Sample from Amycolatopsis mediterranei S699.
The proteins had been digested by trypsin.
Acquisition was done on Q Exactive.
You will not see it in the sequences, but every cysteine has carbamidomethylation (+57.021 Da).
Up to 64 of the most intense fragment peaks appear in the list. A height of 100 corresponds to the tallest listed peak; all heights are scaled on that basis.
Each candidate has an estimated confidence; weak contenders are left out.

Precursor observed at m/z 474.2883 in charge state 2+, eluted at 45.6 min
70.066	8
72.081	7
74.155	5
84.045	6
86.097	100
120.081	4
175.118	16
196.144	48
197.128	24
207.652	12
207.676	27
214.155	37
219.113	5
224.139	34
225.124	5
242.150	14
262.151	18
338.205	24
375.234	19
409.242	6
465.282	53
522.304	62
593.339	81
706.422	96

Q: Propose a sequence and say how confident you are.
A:
1. QLLAFISR [99%]

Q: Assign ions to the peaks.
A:
* 84.045 = imm. Q-NH3
* 86.097 = imm. L/I
* 120.081 = imm. F
* 175.118 = y1
* 214.155 = a2
* 219.113 = internal AF
* 224.139 = b2-H2O
* 225.124 = b2-NH3
* 242.150 = b2
* 262.151 = y2
* 338.205 = b3-NH3
* 375.234 = y3
* 409.242 = b4-NH3
* 465.282 = precursor-H2O^2
* 522.304 = y4
* 593.339 = y5
* 706.422 = y6

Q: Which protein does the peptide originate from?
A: Ppx/GppA phosphatase (RAM_02370, A0A9R0U5W8), residues 242 to 249.

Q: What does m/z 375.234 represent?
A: The signal at m/z 375.234 is annotated y3: the last 3 residues (ISR), charge 1+.